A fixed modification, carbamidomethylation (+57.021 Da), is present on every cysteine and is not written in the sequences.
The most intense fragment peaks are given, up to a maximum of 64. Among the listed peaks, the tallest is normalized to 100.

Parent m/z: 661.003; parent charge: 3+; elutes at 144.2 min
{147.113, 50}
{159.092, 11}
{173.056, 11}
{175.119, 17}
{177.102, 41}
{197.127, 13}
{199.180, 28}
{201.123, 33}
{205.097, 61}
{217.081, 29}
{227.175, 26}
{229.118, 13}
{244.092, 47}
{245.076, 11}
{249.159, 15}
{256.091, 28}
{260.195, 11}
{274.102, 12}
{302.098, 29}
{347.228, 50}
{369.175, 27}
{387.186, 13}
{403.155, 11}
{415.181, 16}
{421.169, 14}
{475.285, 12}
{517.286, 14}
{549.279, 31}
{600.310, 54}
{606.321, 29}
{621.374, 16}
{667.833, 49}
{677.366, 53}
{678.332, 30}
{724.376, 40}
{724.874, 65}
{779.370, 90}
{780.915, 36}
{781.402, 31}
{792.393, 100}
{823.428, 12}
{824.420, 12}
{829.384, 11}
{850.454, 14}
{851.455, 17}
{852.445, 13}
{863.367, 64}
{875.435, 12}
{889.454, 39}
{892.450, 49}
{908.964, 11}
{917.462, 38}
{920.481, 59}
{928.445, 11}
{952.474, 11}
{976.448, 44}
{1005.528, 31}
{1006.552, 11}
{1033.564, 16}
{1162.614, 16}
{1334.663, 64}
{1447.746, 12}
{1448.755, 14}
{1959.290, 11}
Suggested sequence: FGTDLLGDELKDAMQSLK [0.99]
Theoretical neutral mass: 1979.9874 Da
Matched intensity: 60%
Bonds covered: 15 of 17
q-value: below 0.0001
Protein's organism: Mytilus edulis
Neutral mass: 1979.987 Da
Residues whose order the peaks leave open: T3-D4, G7-D8
Labelled peaks: 147.113 [y(1)] | 260.195 [y(2)] | 347.228 [y(3)] | 475.285 [y(4)] | 606.321 [y(5)] | 677.366 [y(6)] | 792.393 [y(7)] | 920.481 [y(8)] | 1033.564 [y(9)] | 517.286 [y(9)^2] | 1162.614 [y(10)] | 1334.663 [y(12)] | 667.833 [y(12)^2] | 1447.746 [y(13)] | 724.376 [y(13)^2] | 780.915 [y(14)^2] | 917.462 [y(17)^2] | 205.097 [b(2)] | 421.169 [b(4)] | 908.964 [y(17)-NH3^2] | 403.155 [b(4)-H2O] | 177.102 [a(2)] | 173.056 [internal GD] | 199.180 [internal LL-CO] | 201.123 [internal SL] | 217.081 [internal TD] | 227.175 [internal LL] | 229.118 [internal DL] | 245.076 [internal DE] | 256.091 [internal GTD-H2O] | 274.102 [internal GTD] | 302.098 [internal GDE] | 387.186 [internal GTDL] | 415.181 [internal LGDE] | 724.874 [y(13)^2 isotope] | 1448.755 [y(13) isotope]

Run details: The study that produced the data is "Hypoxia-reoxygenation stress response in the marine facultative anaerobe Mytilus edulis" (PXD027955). Organism of origin: Mytilus edulis. Conditions of this sample: material: digestive gland mitochondria; extract: phosphoprotein enrichment; treatment: hypoxia-reoxygenation (10 min anoxia, 15 min reoxygenation). enzyme=trypsin. Source instrument: Q Exactive.